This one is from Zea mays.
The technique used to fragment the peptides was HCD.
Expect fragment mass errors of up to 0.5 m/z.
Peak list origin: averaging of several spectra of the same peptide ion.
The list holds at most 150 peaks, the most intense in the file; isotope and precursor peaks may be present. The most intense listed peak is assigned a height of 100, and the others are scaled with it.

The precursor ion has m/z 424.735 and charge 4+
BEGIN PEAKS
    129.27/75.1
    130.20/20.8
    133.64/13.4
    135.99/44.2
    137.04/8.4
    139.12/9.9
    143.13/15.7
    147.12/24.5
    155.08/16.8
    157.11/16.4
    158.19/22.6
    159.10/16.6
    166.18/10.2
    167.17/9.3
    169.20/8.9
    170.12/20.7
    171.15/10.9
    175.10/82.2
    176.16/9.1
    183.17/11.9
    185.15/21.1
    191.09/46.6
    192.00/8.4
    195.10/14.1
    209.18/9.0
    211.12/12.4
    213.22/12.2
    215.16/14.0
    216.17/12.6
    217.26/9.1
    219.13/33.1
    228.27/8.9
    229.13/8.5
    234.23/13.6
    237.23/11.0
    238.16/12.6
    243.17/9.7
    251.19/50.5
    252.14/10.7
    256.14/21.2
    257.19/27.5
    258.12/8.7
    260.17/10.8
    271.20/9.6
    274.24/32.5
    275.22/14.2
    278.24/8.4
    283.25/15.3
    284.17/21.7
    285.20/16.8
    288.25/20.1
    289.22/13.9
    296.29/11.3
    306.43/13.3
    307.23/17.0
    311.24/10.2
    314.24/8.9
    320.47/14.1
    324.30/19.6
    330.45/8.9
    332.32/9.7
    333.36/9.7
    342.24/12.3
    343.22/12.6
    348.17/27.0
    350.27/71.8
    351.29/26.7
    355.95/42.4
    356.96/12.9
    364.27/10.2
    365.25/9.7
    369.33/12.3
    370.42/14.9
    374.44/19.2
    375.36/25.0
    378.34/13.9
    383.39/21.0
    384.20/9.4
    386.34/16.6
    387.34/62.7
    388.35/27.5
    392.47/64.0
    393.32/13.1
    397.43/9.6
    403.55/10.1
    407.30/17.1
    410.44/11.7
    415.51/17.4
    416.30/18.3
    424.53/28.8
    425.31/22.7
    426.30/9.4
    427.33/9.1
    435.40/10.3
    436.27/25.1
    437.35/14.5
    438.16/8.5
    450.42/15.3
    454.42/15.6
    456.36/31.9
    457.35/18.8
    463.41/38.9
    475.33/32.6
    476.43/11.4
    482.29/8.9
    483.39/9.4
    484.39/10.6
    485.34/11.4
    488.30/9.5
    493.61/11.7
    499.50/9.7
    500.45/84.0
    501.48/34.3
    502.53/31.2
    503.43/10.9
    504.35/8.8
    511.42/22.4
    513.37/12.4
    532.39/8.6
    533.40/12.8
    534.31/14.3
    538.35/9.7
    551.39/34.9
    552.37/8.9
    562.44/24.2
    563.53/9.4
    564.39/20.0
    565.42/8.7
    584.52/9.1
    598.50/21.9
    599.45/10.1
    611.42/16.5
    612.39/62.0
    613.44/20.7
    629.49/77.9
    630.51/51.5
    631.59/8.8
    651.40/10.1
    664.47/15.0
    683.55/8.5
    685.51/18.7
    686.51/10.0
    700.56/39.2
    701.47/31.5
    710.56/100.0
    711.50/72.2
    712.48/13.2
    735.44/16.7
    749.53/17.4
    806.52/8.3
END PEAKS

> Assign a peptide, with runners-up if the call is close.
LHVLVLNTGHHWNR (99%)

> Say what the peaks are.
ion	m/z
y1	175.10
b2	251.19
y2	289.22
b3	350.27
y7(2+)	454.42
b4	463.41
y3	475.33
y3 13C	476.43
y8(2+)	511.42
b5	562.44
b5 13C	563.53
b11(2+)	611.42
y4	612.39
y4 13C	613.44
y6	806.52